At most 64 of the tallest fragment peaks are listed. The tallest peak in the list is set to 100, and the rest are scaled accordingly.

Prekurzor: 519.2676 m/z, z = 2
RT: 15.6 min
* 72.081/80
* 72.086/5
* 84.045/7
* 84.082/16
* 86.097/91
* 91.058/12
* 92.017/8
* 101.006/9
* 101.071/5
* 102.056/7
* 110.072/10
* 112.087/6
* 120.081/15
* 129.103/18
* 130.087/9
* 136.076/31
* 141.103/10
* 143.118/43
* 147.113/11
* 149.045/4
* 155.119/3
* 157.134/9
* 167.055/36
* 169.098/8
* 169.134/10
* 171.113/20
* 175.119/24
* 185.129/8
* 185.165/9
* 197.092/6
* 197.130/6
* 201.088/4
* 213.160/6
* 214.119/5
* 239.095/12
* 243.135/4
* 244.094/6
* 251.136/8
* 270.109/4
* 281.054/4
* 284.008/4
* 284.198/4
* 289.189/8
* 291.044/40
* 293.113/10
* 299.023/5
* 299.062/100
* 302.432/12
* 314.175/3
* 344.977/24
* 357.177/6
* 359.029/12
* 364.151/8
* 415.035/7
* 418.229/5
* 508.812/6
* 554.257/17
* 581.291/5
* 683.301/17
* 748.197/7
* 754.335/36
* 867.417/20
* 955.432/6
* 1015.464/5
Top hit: AVIAESYER (prob. 40%); alternatively AVLAESYER (prob. 40%); alternatively anything else (prob. 20%)
Mass alone cannot separate the I and L versions.
Precursor neutral mass: 1036.521 Da
Matched peaks, taking the likeliest candidate: {"72.081": "immonium V", "84.045": "immonium E-H2O", "86.097": "immonium L/I", "102.056": "immonium E", "112.087": "immonium R-NH3", "136.076": "immonium Y", "143.118": "a2", "157.134": "int IA-CO", "171.113": "b2", "175.119": "y1", "185.129": "int IA", "185.165": "int VI-CO", "201.088": "int AE", "213.160": "int VI", "284.198": "b3", "293.113": "int YE", "554.257": "y4", "683.301": "y5", "754.335": "y6", "867.417": "y7"}

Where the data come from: Organism: Plasmodium falciparum 3D7. Proteins were proteolysed with trypsin. Recorded with HCD fragmentation (instrument: Q Exactive HF).